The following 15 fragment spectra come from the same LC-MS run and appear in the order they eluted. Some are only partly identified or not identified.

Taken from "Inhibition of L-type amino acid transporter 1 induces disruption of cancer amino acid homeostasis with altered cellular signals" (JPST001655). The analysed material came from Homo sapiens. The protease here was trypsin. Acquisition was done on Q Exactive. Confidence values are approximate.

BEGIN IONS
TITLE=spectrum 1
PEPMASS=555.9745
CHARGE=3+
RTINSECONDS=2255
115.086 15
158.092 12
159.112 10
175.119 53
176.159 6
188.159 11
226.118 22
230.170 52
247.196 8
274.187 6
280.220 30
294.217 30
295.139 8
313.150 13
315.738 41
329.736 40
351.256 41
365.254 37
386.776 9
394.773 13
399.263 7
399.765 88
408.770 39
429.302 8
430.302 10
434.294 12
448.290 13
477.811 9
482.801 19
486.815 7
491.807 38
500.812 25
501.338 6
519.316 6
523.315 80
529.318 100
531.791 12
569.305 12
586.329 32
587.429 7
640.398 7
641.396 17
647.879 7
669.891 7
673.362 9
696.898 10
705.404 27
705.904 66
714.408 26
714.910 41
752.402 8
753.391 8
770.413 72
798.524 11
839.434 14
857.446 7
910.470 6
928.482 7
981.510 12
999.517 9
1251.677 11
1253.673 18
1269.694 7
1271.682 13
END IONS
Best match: (+229.16)-K(+229.16)AAS(+79.97)PSPQSVR (prob. 99%)
Error: +0.0 ppm | Explained intensity: 50% | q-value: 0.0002 | Protein: Serine/arginine repetitive matrix protein 1 (SRRM1, Q8IYB3) | Position in protein: 735-745
Identified fragments:
158.092	y1-NH3+
175.119	y1+
226.118	PQ internal
230.170	whole tag
274.187	y2+
294.217	b1++
295.139	SPQ-H2O internal
313.150	SPQ internal
329.736	b2++
365.254	b3++
399.765	b4-H3PO4++
448.290	b5-H3PO4++
491.807	b6-H3PO4++
523.315	p-H3PO4+++
531.791	b6-H2O++
569.305	y5-NH3+
586.329	y5+
587.429	b1+
647.879	b9-H3PO4++
673.362	y6+
752.402	y7-H2O+
753.391	y7-NH3+
770.413	y7+
798.524	b4-H3PO4+
839.434	y8-H3PO4+
910.470	y9-H3PO4+
981.510	y10-H3PO4+

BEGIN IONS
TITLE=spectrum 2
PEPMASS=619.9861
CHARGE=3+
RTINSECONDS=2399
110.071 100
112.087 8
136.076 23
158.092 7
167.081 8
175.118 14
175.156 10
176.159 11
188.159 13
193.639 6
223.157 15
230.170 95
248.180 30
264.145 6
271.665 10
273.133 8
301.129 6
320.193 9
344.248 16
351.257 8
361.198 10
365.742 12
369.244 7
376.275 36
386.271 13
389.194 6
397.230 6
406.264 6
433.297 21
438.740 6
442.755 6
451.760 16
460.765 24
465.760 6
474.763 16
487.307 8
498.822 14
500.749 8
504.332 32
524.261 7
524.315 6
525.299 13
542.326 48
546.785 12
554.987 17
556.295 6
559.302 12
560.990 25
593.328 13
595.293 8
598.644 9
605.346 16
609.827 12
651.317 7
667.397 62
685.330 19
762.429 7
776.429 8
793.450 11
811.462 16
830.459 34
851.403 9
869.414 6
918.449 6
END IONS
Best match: (+229.16)-RSS(+79.97)PPGHYYQK(+229.16) (prob. 90%); else (+229.16)-RS(+79.97)SPPGHYYQK(+229.16) (prob. 5%)
Error: +1.3 ppm | Explained intensity: 50% | Protein: OCIA domain-containing protein 1 (OCIAD1, Q9NX40) | Position in protein: 121-131
Identified fragments, assuming the first:
110.071	immonium H
112.087	immonium R-NH3
136.076	immonium Y
193.639	b1++
230.170	whole tag
271.665	b3-H3PO4++
320.193	b4-H3PO4++
376.275	y1+
386.271	b1+
389.194	PPGH internal
397.230	b6-H3PO4++
465.760	b7-H3PO4++
487.307	y2-NH3+
504.332	y2+
542.326	b3-H3PO4+
609.827	y8++
667.397	y3+
793.450	b6-H3PO4+
830.459	y4+

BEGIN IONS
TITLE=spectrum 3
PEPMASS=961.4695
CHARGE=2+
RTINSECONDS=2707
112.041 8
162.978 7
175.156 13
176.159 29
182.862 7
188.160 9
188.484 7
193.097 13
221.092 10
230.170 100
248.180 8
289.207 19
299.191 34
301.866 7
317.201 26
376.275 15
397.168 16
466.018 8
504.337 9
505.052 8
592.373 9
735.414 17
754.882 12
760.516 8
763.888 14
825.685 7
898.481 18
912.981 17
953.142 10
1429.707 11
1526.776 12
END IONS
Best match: (+229.16)-S(+79.97)PPSTGSTYGSSQK(+229.16) (prob. 75%); else (+229.16)-SPPS(+79.97)TGSTYGSSQK(+229.16) (prob. 5%); else anything else (prob. 20%)
Identified fragments, assuming the first:
230.170	whole tag
376.275	y1+
397.168	b1+
504.337	y2+
735.414	y5+
898.481	y6+

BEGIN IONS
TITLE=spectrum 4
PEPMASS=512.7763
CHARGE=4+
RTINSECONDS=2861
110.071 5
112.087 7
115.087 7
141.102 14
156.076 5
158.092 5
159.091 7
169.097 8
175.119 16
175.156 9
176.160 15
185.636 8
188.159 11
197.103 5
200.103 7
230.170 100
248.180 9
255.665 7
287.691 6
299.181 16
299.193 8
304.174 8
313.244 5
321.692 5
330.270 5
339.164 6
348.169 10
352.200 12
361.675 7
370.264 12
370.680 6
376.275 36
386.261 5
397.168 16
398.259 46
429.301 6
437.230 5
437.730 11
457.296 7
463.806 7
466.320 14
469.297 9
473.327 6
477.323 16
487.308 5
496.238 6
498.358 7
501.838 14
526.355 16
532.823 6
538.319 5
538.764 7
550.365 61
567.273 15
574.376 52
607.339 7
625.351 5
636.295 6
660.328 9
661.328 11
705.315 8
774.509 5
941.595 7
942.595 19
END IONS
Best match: (+229.16)-S(+79.97)VAS(+79.97)SQPAK(+229.16)PTK(+229.16) (prob. 75%); else (+229.16)-S(+79.97)VASS(+79.97)QPAK(+229.16)PTK(+229.16) (prob. 20%)
Protein: Tight junction protein 1 (TJP1, Q07157) | Position in protein: 175-186
Identified fragments, assuming the first:
230.170	whole tag
287.691	y3++
376.275	y1+
397.168	b1+
398.259	b2-H3PO4+
466.320	y4++
469.297	b3-H3PO4+
477.323	y2+
496.238	b2+
501.838	y5++
526.355	PAK(+229.16) internal
550.365	y6++
567.273	b3+
574.376	y3+
636.295	b4-H3PO4+

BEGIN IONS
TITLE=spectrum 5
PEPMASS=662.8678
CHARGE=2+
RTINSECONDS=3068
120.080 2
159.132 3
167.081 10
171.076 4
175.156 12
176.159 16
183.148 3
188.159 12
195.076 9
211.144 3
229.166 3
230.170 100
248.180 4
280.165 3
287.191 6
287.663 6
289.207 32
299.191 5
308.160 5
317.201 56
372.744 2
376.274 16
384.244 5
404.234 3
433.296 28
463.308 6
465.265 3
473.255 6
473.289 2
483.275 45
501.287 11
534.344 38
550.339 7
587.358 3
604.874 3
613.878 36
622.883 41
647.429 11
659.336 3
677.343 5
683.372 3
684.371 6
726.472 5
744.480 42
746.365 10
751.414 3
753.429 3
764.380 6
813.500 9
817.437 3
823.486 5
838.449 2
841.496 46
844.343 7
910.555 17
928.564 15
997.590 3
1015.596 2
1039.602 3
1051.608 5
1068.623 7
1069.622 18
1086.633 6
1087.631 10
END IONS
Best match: (+229.16)-SPS(+79.97)PLTGK(+229.16) (prob. 95%)
Error: +0.4 ppm | Explained intensity: 55% | Protein: Signal-induced proliferation-associated 1-like protein 2 (SIPA1L2, Q9P2F8) | Position in protein: 1650-1657
Identified fragments:
183.148	PL-CO internal
211.144	PL internal
230.170	whole tag
289.207	a1+
317.201	b1+
372.744	y5++
376.274	y1+
433.296	y2+
483.275	b3-H3PO4+
534.344	y3+
613.878	p-H3PO4++
647.429	y4+
726.472	y5-H2O+
744.480	y5+
813.500	y6-H3PO4+
910.555	y7-H3PO4+

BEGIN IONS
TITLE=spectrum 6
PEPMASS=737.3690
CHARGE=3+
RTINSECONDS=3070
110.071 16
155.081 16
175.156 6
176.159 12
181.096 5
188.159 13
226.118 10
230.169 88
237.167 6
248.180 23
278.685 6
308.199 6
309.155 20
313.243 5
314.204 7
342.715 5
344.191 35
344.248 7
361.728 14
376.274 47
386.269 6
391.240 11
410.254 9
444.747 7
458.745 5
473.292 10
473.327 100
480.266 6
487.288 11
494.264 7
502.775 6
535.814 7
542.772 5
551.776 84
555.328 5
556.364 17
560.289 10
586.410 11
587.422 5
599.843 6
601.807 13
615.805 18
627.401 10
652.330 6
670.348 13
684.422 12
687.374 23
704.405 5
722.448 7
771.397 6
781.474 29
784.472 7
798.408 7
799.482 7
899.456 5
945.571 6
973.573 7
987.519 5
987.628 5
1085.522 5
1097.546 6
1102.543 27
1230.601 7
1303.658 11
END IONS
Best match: (+229.16)-RWDQTADQTPGAT(+79.97)PK(+229.16) (prob. 99%)
Error: -3.7 ppm | Explained intensity: 67% | Protein: Splicing factor 3B subunit 1 (SF3B1, O75533) | Position in protein: 199-213
Identified fragments:
155.081	PG internal
226.118	PGA internal
230.169	whole tag
237.167	y2++
278.685	y3-H3PO4++
314.204	y4-H3PO4++
342.715	y5-H3PO4++
344.191	b3++
376.274	y1+
386.269	b1+
391.240	y6-H3PO4++
458.745	b5++
473.327	y2+
494.264	b6++
542.772	b7-H2O++
551.776	b7++
556.364	y3-H3PO4+
615.805	b8++
627.401	y4-H3PO4+
670.348	b3-NH3+
684.422	y5-H3PO4+
687.374	b3+
781.474	y6-H3PO4+
798.408	b4-NH3+
899.456	b5-NH3+
987.519	b6+
1085.522	b7-NH3+
1102.543	b7+
1230.601	b8+

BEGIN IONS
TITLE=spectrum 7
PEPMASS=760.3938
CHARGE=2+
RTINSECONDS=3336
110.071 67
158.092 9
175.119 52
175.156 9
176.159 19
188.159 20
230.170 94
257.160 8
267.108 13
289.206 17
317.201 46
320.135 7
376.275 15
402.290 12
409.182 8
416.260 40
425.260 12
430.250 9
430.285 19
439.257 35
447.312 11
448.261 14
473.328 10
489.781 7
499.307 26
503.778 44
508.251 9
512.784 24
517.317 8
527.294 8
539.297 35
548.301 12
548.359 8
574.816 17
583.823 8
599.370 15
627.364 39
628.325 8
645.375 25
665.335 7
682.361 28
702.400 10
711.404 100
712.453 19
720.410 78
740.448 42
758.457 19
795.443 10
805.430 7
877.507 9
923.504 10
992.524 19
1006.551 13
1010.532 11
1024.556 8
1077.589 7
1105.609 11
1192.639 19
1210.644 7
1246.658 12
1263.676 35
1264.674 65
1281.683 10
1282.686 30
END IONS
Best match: (+229.16)-SLS(+79.97)QIHEAAVR (prob. 99%)
Error: -1.8 ppm | Explained intensity: 60% | Protein: Myoferlin (MYOF, Q9NZM1) | Position in protein: 729-739
Identified fragments:
110.071	immonium H
158.092	y1-NH3+
175.119	y1+
230.170	whole tag
257.160	y2-NH3+
267.108	HE internal
289.206	a1+
317.201	b1+
402.290	a2+
409.182	HEAA internal
416.260	y4+
430.285	b2+
439.257	b6-H3PO4++
499.307	b3-H3PO4+
503.778	b7-H3PO4++
508.251	QIHE internal
527.294	y5-H2O+
539.297	b8-H3PO4++
574.816	b9-H3PO4++
627.364	b4-H3PO4+
665.335	y6-NH3+
682.361	y6+
711.404	p-H3PO4++
740.448	b5-H3PO4+
795.443	y7+
877.507	b6-H3PO4+
923.504	y8+
992.524	y9-H3PO4+
1006.551	b7-H3PO4+
1077.589	b8-H3PO4+
1105.609	y10-H3PO4+

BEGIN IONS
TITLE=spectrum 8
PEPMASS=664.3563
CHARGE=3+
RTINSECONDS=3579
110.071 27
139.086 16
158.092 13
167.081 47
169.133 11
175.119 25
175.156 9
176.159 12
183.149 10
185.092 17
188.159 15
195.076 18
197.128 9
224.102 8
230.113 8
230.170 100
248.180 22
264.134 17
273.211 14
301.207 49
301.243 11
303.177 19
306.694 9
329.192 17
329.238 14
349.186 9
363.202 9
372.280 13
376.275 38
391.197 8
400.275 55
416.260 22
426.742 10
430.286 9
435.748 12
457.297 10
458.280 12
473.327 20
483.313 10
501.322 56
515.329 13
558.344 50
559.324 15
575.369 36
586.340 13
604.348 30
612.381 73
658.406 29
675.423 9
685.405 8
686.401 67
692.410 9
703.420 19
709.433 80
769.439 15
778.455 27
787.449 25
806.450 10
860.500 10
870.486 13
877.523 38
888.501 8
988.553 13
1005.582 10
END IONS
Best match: (+229.16)-AVTGQTTQVS(+79.97)PPVIAGR (prob. 99%)
Error: +1.0 ppm | Explained intensity: 63% | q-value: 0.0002 | Protein: Protein lin-54 homolog (LIN54, Q6MZP7) | Position in protein: 255-271
Identified fragments:
158.092	y1-NH3+
169.133	PV-CO internal
175.119	y1+
197.128	PV internal
230.113	QT internal
230.170	whole tag
273.211	a1+
301.207	b1+
303.177	y3+
306.694	y6++
372.280	a2+
400.275	b2+
416.260	y4+
473.327	a3+
483.313	b3-H2O+
501.322	b3+
515.329	y5+
558.344	b4+
612.381	y6+
658.406	a5+
686.401	b5+
692.410	y7-NH3+
709.433	y7+
769.439	b6-H2O+
778.455	y8-H3PO4+
787.449	b6+
860.500	a7+
870.486	b7-H2O+
877.523	y9-H3PO4+
888.501	b7+
1005.582	y10-H3PO4+

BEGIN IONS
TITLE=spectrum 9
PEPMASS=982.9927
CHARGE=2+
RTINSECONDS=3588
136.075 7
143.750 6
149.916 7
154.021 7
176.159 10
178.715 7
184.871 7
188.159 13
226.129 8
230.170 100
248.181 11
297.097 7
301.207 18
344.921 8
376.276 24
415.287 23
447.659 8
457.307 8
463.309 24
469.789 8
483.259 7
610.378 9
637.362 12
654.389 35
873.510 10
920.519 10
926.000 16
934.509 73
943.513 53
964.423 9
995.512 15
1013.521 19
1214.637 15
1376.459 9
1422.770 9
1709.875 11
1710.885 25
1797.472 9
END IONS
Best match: (+229.16)-ARQSPEDVY(+79.97)FSK(+229.16) (prob. 65%); else (+229.16)-ARQS(+79.97)PEDVYFSK(+229.16) (prob. 25%)
Protein: Ephrin type-A receptor 2 (EPHA2, P29317) | Position in protein: 567-578
Identified fragments, assuming the first:
136.075	immonium Y
230.170	whole tag
301.207	b1+
376.276	y1+
457.307	b2+
463.309	y2+
610.378	y3+
654.389	b4-H2O+
995.512	b7-H2O+
1013.521	b7+

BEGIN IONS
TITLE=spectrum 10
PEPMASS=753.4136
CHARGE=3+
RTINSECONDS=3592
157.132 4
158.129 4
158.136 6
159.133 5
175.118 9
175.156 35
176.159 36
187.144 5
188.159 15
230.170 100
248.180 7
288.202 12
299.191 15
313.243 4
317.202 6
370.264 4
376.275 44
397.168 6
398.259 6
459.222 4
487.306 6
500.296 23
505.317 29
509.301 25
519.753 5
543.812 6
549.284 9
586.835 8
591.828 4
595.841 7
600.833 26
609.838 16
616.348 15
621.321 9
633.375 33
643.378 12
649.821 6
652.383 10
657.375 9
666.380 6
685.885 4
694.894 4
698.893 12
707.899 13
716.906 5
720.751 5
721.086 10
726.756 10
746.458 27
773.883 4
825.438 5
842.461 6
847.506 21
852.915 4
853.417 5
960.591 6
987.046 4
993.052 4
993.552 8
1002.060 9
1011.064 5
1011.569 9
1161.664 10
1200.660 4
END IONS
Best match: (+229.16)-S(+79.97)VK(+229.16)EDSNLTLQEK(+229.16) (prob. 99%)
Error: +0.6 ppm | Explained intensity: 53% | Protein: Ras GTPase-activating-like protein IQGAP1 (IQGAP1, P46940) | Position in protein: 1443-1455
Identified fragments:
230.170	whole tag
376.275	y1+
397.168	b1+
398.259	b2-H3PO4+
487.306	y2-H2O+
500.296	b5-H3PO4++
505.317	y2+
543.812	b6-H3PO4++
549.284	b5++
600.833	b7-H3PO4++
616.348	y3-NH3+
633.375	y3+
649.821	b7++
657.375	b8-H3PO4++
707.899	b9-H3PO4++
720.751	p-H3PO4+++
721.086	p-H3PO4+++ M+1
746.458	y4+
847.506	y5+
960.591	y6+
1161.664	y8+
1200.660	b7-H3PO4+

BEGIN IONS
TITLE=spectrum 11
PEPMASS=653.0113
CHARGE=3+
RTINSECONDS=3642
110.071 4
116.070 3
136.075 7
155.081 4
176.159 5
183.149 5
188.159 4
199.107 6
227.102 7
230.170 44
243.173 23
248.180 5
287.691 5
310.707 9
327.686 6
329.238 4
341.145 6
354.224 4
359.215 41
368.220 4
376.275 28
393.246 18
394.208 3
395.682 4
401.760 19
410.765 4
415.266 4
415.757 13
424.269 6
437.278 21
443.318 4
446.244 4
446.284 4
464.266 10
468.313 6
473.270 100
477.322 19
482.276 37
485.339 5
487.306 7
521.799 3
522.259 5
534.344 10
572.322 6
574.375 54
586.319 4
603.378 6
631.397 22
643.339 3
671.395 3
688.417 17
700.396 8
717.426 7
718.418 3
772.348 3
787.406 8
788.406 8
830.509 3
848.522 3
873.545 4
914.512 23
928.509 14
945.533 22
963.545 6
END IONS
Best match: (+229.16)-VRYS(+79.97)LDPENPTK(+229.16) (prob. 99%)
Error: -0.1 ppm | Explained intensity: 61% | Protein: Large ribosomal subunit protein uL22 (RPL17, P18621) | Position in protein: 2-13
Identified fragments:
136.075	immonium Y
199.107	PT internal
227.102	PE internal
230.170	whole tag
243.173	b2++
287.691	y3++
329.238	b1+
341.145	PEN internal
359.215	b4-H3PO4++
376.275	y1+
415.757	b5-H3PO4++
468.313	b2-NH3+
473.270	b6-H3PO4++
477.322	y2+
485.339	b2+
521.799	b7-H3PO4++
522.259	b6++
574.375	y3+
586.319	b8-H3PO4++
643.339	b9-H3PO4++
671.395	y4-NH3+
688.417	y4+
717.426	b4-H3PO4+
830.509	b5-H3PO4+
914.512	y6+
945.533	b6-H3PO4+

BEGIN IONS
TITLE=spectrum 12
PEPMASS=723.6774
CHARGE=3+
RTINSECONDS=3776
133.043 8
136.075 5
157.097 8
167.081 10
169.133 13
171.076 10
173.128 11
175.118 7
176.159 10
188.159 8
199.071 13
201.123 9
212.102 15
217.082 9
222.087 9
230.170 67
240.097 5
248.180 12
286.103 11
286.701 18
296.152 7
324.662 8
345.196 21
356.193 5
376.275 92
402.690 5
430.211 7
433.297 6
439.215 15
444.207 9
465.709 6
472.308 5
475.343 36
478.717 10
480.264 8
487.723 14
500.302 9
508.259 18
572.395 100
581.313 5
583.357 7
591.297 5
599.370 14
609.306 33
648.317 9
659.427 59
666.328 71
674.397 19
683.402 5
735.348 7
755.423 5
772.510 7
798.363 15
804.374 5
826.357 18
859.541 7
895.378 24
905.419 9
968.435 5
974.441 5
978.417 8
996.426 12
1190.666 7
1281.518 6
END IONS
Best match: (+229.16)-DYTGC(+57.02)S(+79.97)TSESLSPVK(+229.16) (prob. 55%); else (+229.16)-DYTGC(+57.02)STS(+79.97)ESLSPVK(+229.16) (prob. 25%); else (+229.16)-DYTGC(+57.02)ST(+79.97)SESLSPVK(+229.16) (prob. 15%)
Protein: Myelin protein zero-like protein 1 (MPZL1, O95297) | Position in protein: 199-213
Identified fragments, assuming the first:
133.043	immonium C(cam)
136.075	immonium Y
173.128	SL-CO internal
199.071	SE-H2O internal
201.123	SL internal
217.082	SE internal
230.170	whole tag
286.701	y3++
345.196	b1+
376.275	y1+
475.343	y2+
480.264	a2+
508.259	b2+
572.395	y3+
581.313	a3+
591.297	b3-H2O+
609.306	b3+
648.317	b4-H2O+
659.427	y4+
666.328	b4+
772.510	y5+
798.363	a5+
826.357	b5+
859.541	y6+
895.378	b6-H3PO4+
996.426	b7-H3PO4+

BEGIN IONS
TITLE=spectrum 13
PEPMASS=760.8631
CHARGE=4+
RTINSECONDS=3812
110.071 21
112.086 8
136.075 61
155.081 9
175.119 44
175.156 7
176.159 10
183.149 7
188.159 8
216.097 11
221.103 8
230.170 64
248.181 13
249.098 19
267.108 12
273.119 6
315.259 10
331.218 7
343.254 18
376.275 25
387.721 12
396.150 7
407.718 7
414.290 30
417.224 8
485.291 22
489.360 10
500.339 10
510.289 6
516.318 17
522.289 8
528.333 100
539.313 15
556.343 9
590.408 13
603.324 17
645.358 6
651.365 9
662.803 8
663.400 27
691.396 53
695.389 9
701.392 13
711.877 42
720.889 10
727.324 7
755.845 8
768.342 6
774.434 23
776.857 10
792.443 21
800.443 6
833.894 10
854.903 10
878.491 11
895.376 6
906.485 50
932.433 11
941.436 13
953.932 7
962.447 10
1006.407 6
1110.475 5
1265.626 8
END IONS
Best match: (+229.16)-LANYTNLSQGVVEHEEDEES(+79.97)RRR (prob. 99%)
Error: -0.6 ppm | Explained intensity: 64% | Protein: Solute carrier family 12 member 7 (SLC12A7, Q9Y666) | Position in protein: 89-111
Identified fragments:
110.071	immonium H
112.086	immonium R-NH3
136.075	immonium Y
175.119	y1+
216.097	TN internal
230.170	whole tag
249.098	EH-H2O internal
267.108	EH internal
273.119	SQG internal
315.259	a1+
331.218	y2+
343.254	b1+
396.150	EHE internal
407.718	y6-H3PO4++
414.290	b2+
500.339	a3+
528.333	b3+
556.343	y4-H3PO4+
662.803	y10-H3PO4++
663.400	a4+
691.396	b4+
727.324	y11-H3PO4++
774.434	b5-H2O+
776.857	y12-H3PO4++
792.443	b5+
854.903	y14-H3PO4++
878.491	a6+
895.376	y6-NH3+
906.485	b6+
962.447	y16-H3PO4++

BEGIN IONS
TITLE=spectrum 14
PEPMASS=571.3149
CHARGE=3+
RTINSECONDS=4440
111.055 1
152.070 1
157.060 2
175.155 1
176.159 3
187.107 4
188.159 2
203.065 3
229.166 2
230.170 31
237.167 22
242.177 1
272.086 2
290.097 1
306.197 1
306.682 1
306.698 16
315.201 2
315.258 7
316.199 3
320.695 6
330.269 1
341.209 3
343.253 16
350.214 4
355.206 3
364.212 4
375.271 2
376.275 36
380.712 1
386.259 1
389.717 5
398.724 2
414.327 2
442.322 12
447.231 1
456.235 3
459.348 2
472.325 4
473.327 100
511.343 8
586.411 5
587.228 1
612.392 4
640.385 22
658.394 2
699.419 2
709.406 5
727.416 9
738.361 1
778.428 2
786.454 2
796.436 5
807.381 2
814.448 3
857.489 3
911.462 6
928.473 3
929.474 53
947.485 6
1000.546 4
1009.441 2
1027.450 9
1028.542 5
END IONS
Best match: (+229.16)-LVS(+79.97)ESSDVLPK(+229.16) (prob. 98%)
Error: +1.1 ppm | Explained intensity: 73% | Protein: Keratin, type II cytoskeletal 8 (KRT8, P05787) | Position in protein: 473-483
Identified fragments:
203.065	SD internal
230.170	whole tag
237.167	y2++
272.086	SSD-H2O internal
290.097	SSD internal
315.258	a1+
343.253	b1+
376.275	y1+
414.327	a2+
442.322	b2+
473.327	y2+
511.343	b3-H3PO4+
586.411	y3+
640.385	b4-H3PO4+
727.416	b5-H3PO4+
738.361	b4+
807.381	b5-H2O+
814.448	b6-H3PO4+
929.474	b7-H3PO4+
1009.441	b7-H2O+
1027.450	b7+
1028.542	b8-H3PO4+

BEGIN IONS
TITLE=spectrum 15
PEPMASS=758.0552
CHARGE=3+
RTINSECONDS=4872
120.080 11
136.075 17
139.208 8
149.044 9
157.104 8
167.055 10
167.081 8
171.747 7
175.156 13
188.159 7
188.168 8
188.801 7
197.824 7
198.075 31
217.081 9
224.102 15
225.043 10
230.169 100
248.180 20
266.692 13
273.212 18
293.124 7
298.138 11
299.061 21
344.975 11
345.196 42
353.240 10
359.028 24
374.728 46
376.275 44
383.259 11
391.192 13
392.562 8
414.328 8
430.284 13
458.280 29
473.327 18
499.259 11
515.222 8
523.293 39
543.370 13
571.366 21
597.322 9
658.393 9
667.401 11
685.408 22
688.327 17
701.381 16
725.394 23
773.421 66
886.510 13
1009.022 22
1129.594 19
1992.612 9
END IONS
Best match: (+229.16)-DLLSDLQDIS(+79.97)DSERK(+229.16) (prob. 95%); else (+229.16)-DLLSDLQDISDS(+79.97)ERK(+229.16) (prob. 5%)
Error: +1.6 ppm | Explained intensity: 53% | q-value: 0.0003
Identified fragments, assuming the first:
217.081	SE internal
230.169	whole tag
266.692	y2++
345.196	b1+
374.728	y4++
376.275	y1+
430.284	a2+
458.280	b2+
523.293	y7-H3PO4++
543.370	a3+
571.366	b3+
658.393	b4+
701.381	y10-H3PO4++
725.394	p-H3PO4+++
773.421	b5+
886.510	b6+
1129.594	b8+